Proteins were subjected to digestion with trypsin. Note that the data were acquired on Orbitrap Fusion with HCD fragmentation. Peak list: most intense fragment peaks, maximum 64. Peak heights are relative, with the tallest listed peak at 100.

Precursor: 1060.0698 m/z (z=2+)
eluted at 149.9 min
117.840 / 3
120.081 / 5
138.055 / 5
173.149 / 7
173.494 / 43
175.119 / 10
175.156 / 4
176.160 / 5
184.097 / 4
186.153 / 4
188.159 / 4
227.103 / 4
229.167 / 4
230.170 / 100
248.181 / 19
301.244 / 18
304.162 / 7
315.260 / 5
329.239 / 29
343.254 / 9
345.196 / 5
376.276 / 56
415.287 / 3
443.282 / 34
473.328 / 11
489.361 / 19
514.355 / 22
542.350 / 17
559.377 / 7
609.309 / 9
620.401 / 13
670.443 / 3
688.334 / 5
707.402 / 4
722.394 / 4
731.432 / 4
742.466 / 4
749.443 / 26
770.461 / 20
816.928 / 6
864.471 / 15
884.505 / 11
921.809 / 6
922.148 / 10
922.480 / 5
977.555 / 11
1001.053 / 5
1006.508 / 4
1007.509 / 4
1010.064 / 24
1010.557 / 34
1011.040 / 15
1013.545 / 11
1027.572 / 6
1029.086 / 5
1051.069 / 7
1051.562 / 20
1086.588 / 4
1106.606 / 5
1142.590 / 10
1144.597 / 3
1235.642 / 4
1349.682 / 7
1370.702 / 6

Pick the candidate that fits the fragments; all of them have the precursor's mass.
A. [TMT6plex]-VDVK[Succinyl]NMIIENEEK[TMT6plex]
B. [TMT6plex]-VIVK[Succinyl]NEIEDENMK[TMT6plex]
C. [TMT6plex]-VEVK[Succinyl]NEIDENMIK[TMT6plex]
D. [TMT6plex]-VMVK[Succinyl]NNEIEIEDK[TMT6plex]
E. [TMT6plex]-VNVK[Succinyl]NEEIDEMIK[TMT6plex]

Best fit: E
Count the b and y ions that match: 2 for A, 2 for B, 4 for C, 3 for D and 17 for E.

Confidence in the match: 0.90
Ion assignments:
y1: 376.276
y2: 489.361
y3: 620.401
y4: 749.443
y5: 864.471
y6: 977.555
y7: 1106.606
y8: 1235.642
y9: 1349.682
b1: 329.239
b2: 443.282
b3: 542.350
b4: 770.461
b5: 884.505
b6: 1013.545
b7: 1142.590
b9: 1370.702
y4-H2O: 731.432
a1: 301.244
a2: 415.287
a3: 514.355
a4: 742.466
prec-H2O^2: 1051.069
prec-NH3^2: 1051.562
intact tag: 230.170